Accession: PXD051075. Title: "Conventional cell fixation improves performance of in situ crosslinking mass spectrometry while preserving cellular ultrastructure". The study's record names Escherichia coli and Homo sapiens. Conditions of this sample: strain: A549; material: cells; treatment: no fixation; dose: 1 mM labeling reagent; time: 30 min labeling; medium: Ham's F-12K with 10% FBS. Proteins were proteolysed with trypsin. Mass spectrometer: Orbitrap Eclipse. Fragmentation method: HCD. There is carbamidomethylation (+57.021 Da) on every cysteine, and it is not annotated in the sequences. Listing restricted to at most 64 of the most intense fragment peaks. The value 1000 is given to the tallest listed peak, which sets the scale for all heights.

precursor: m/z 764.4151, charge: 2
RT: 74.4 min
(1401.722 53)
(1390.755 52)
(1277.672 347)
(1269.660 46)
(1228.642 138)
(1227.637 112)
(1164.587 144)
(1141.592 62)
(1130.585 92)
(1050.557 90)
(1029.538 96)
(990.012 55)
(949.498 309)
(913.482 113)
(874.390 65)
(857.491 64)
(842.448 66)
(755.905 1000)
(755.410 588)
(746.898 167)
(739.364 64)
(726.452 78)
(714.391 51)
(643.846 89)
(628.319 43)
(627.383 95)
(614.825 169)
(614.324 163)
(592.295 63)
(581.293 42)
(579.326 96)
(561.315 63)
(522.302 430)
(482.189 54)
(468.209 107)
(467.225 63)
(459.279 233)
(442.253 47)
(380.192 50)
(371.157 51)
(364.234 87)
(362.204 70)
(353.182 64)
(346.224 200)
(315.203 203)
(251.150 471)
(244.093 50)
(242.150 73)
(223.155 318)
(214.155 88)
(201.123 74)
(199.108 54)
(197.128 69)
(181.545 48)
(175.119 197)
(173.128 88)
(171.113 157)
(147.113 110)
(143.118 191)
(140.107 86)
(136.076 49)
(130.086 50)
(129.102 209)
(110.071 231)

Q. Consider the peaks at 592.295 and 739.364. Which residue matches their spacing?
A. Subtraction gives 147.069, which matches the residue mass of phenylalanine (F) (147.068).

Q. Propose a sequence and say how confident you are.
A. HLLSQPLFTESQK 0.99

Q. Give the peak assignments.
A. 147.11 [y1] | 362.20 [y3] | 592.30 [y5] | 739.36 [y6] | 949.50 [y8] | 1164.59 [y10] | 1277.67 [y11] | 1390.76 [y12] | 251.15 [b2] | 364.23 [b3] | 579.33 [b5] | 129.10 [y1-H2O] | 130.09 [y1-NH3] | 346.22 [b3-H2O] | 561.32 [b5-H2O] | 223.16 [a2] | 755.41 [p-H2O++] | 755.91 [p-NH3++] | 173.13 [internal LS-CO] | 201.12 [internal LS] | 110.07 [H immonium]

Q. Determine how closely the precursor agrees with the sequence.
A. By calculation the m/z is 764.4119, which means an error of +4.2 ppm.